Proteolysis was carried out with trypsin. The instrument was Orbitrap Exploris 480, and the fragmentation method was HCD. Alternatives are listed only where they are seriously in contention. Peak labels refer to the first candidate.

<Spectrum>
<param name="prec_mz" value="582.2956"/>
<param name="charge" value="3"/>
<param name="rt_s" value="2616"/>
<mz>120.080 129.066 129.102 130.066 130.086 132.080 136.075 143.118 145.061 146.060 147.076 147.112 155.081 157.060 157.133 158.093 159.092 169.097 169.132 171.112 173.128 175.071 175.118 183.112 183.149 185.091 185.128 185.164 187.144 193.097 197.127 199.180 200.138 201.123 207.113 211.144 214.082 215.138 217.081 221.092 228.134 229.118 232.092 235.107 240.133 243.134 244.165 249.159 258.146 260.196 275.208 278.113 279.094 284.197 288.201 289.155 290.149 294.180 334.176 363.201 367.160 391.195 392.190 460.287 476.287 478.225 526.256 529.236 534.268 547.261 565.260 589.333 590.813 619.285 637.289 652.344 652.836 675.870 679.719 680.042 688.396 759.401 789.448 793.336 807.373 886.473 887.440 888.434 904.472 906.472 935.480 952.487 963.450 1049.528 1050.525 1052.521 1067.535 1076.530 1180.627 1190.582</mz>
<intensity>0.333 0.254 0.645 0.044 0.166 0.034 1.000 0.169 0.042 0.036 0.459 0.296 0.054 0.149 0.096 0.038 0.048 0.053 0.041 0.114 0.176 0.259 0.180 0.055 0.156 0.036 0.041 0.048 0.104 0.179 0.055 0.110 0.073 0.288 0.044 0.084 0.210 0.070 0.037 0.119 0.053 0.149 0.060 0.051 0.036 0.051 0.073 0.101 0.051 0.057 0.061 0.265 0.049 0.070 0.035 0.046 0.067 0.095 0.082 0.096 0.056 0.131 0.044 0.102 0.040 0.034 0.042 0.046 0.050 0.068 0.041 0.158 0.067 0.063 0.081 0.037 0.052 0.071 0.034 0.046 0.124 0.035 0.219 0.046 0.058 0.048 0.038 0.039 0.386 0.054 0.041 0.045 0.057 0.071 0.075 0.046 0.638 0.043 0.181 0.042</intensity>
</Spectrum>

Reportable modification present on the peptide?
No modifications to list.

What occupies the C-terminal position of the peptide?
It is lysine (K).

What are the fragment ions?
[(129.102, "y1-H2O"), (130.086, "y1-NH3"), (136.075, "imm. Y"), (143.118, "int GL-CO"), (145.061, "int SG"), (147.076, "a2"), (147.112, "y1"), (157.060, "b2-H2O"), (171.112, "int GL"), (173.128, "int TV-CO"), (175.071, "b2"), (183.112, "int TV-H2O"), (193.097, "int GY-CO"), (200.138, "int AK"), (201.123, "int TV"), (214.082, "b3-H2O"), (217.081, "int DT"), (221.092, "int GY"), (229.118, "int VE"), (232.092, "b3"), (275.208, "y2"), (278.113, "int GYG"), (284.197, "int GLI"), (334.176, "int YGL"), (391.195, "int GYGL"), (460.287, "y4"), (534.268, "y9²⁺"), (565.260, "b6"), (589.333, "y5"), (590.813, "y10²⁺"), (675.870, "y12²⁺"), (688.396, "y6"), (789.448, "y7"), (887.440, "y8-NH3"), (904.472, "y8"), (1049.528, "y9-H2O"), (1050.525, "y9-H2O isotope"), (1067.535, "y9"), (1180.627, "y10")]

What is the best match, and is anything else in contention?
SSGYGLIYDTVENAKK
Assignment confidence: 0.99

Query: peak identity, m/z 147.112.
What appears at m/z 147.112 is y1, namely the last residue (K), charge 1+.